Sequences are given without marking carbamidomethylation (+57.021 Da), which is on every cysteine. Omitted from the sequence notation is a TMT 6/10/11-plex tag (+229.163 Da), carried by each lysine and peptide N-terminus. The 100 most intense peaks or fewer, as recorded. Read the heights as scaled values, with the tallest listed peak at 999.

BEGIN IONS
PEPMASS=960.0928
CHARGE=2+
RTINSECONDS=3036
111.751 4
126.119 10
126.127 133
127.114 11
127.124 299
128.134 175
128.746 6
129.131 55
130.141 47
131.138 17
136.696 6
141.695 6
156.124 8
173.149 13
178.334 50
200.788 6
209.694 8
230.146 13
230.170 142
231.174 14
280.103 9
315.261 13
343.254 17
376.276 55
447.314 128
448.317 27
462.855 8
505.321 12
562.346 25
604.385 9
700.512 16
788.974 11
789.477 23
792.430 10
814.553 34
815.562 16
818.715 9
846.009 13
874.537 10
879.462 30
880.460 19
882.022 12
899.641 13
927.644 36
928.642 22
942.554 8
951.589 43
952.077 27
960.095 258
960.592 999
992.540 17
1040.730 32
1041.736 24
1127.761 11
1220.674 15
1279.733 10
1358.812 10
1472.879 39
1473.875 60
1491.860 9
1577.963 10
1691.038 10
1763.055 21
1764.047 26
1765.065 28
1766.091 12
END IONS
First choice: IKNIISTEDAK
Est. probability: 0.99
Molecular formula: C77[13C]12H154N17[15N]3O25
Matched intensity: 57%
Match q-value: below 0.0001
Observed mass: 1918.171 Da
Annotated peaks:
376.276 y1+
447.314 y2+
562.346 y3+
792.430 y5+
879.462 y6+
992.540 y7+
788.974 y10++
343.254 b1+
700.512 b2+
814.553 b3+
927.644 b4+
1040.730 b5+
1127.761 b6+
1472.879 b9+
315.261 a1+
899.641 a4+
951.589 p-NH3++
960.095 p++
230.170 whole tag
126.119 tag reporter
126.127 tag reporter
127.124 tag reporter
128.134 tag reporter
129.131 tag reporter
130.141 tag reporter
131.138 tag reporter
231.174 whole tag 13C
448.317 y2+ 13C
815.562 b3+ 13C
880.460 y6+ 13C
928.642 b4+ 13C
1041.736 b5+ 13C
1473.875 b9+ 13C

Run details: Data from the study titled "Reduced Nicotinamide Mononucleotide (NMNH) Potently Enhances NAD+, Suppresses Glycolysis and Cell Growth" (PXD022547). The sample material stems from Homo sapiens. Conditions of this sample: material: cultured cells. Protease used: trypsin. Spectra were acquired by HCD fragmentation; the instrument was Orbitrap Fusion Lumos.